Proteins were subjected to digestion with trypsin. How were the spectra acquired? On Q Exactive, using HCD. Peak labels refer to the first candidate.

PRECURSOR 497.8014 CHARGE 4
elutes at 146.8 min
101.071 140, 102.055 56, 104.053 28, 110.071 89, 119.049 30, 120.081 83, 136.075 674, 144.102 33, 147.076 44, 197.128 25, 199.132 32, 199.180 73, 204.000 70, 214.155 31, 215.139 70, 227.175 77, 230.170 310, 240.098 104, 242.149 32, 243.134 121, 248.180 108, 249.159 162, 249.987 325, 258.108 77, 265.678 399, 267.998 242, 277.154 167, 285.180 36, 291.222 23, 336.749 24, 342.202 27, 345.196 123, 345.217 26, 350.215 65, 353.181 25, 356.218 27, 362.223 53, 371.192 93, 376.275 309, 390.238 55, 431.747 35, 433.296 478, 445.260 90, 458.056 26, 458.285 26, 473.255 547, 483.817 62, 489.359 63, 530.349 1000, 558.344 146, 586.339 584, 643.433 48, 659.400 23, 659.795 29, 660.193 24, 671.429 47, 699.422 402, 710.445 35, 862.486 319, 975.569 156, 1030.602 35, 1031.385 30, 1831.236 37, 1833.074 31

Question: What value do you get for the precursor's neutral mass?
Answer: 1987.176 Da, the result of (m/z minus 1.00728) times 4.

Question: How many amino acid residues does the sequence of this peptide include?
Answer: The peptide is 13 residues long.

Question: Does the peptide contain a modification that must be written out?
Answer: Yes, a TMT 6/10/11-plex tag on the N-terminus and a TMT 6/10/11-plex tag on K13.

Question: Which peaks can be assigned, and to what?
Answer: immonium Q = 101.071 | immonium E = 102.055 | immonium Y = 136.075 | int. LI-CO = 199.180 | int. QL-CO = 214.155 | int. LE-CO = 215.139 | int. LI = 227.175 | intact tag = 230.170 | int. EQ-H2O = 240.098 | int. QL = 242.149 | int. LE = 243.134 | int. IY-CO = 249.159 | int. EQ = 258.108 | y3(2+) = 265.678 | int. IY = 277.154 | b1 = 345.196 | int. LEQ-H2O = 353.181 | int. LLE = 356.218 | int. LEQ = 371.192 | y1 = 376.275 | int. LIY = 390.238 | y2 = 433.296 | a2 = 445.260 | b2 = 473.255 | y3 = 530.349 | a3 = 558.344 | b3 = 586.339 | y4 = 643.433 | a4 = 671.429 | b4 = 699.422 | b5 = 862.486 | b6 = 975.569

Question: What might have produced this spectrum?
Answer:
1. [+229.1629]-DQLIYLLEQLPGK[+229.1629] (very high, 99%)